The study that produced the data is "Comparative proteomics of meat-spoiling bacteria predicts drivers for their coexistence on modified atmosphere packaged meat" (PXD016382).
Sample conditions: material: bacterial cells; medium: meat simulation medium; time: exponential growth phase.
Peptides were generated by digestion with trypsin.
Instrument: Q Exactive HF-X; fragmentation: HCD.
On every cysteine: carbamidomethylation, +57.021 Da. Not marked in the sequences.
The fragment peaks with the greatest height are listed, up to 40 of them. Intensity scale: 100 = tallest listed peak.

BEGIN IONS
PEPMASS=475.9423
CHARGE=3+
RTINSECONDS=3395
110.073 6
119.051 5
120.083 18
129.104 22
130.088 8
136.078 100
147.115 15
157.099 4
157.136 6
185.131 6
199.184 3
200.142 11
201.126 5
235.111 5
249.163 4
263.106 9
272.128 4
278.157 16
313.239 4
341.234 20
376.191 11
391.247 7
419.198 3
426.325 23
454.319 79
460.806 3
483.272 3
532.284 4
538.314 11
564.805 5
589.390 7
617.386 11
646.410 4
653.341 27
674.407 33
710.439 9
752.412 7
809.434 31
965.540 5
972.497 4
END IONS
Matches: {"RIALYGVDFLMK": "very strong"}
Mods: none
Formula: C67H108N16O16S
Monoisotopic mass: 1424.7850 Da
Share of listed intensity explained: 89%
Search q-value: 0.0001
Source protein: Formate acetyltransferase (pflB, A0AAW9KBM5)
Location: 176-187
Protein's organism: Carnobacterium maltaromaticum
Neutral mass: 1424.805 Da
Fragment annotation: F immonium = 120.08; y_1-H2O = 129.10; y_1-NH3 = 130.09; Y immonium = 136.08; y_1 = 147.12; int. GV = 157.10; int. IA-CO = 157.14; int. IA = 185.13; int. DF-CO = 235.11; int. DF = 263.11; int. GVD = 272.13; y_2 = 278.16; a_3 = 313.24; b_3 = 341.23; int. DFL = 376.19; y_3 = 391.25; int. GVDF = 419.20; a_4 = 426.33; b_4 = 454.32; y_4 = 538.31; a_5 = 589.39; b_5 = 617.39; a_6 = 646.41; y_5 = 653.34; b_6 = 674.41; y_6 = 752.41; y_7 = 809.43; y_8 = 972.50